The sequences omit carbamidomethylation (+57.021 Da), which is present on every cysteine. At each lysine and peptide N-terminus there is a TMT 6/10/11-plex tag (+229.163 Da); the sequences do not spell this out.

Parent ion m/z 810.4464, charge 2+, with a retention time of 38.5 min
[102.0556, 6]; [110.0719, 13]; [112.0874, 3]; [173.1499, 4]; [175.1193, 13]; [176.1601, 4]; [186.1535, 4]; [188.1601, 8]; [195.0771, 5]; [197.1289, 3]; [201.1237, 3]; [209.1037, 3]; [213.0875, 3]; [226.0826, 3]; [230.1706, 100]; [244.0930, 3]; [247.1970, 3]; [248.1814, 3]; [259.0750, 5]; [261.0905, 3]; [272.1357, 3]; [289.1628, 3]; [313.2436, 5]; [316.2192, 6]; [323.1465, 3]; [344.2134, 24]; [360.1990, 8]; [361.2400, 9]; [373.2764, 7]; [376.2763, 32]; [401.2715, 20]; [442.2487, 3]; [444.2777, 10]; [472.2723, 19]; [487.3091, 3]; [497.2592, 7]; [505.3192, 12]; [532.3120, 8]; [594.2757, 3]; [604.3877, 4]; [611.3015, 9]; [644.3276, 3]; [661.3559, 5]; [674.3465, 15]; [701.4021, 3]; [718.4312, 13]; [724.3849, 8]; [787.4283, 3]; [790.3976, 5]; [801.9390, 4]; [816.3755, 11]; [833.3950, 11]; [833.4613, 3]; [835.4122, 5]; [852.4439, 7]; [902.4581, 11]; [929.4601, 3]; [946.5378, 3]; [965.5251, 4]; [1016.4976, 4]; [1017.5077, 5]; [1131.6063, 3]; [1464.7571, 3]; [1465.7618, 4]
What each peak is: 376.2763 [y1 +K]; 505.3192 [y2 +E]; 604.3877 [y3 +V]; 718.4312 [y4 +N]; 833.4613 [y5 +D]; 946.5378 [y6 +I]; 344.2134 [b1 +N]; 472.2723 [b2 +Q]; 674.3465 [b3 +W[Oxidation]]; 787.4283 [b4 +I]; 902.4581 [b5 +D]; 1016.4976 [b6 +N]; 487.3091 [y2-18]; 701.4021 [y4-17]; 316.2192 [a1]; 444.2777 [a2]; 801.9390 [precursor-17^2]; 102.0556 [immonium E]; 230.1706 [cleaved tag]; 1017.5077 [b6+i]
Proposed peptide: NQW[Oxidation]IDNVEK
Assignment confidence: 90%
Alternative assignments: none in contention
Molecular formula: C66[13C]8H116N16[15N]2O22
Explained intensity: 53%
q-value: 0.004
Protein match: Vinculin (Vcl, Q64727)
Taxon: Mus musculus

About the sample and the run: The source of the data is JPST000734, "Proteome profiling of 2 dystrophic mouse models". The biological source of the sample is Mus musculus. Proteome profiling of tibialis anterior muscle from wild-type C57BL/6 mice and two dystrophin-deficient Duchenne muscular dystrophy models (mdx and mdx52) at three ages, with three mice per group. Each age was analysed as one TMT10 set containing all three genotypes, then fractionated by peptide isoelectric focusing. Muscle cryosections lysed in SDS, filter-aided digestion with trypsin, TMT10plex labelling, IPG-IEF pH 3.7-4.9 peptide fractionation; nanoLC C18 with DMSO/formic acid gradient, Q Exactive data-dependent top-5 HCD. The sample: strain: C57BL/6 background; material: tibialis anterior muscle; health: mixed: healthy and Duchenne muscular dystrophy models; time: 16 weeks of age; multiplexed genotypes: wild type, mdx, mdx52 (3 mice each); fraction: IEF fraction 46. Enzymatic digestion was performed using trypsin. Data were collected with HCD fragmentation on Q Exactive.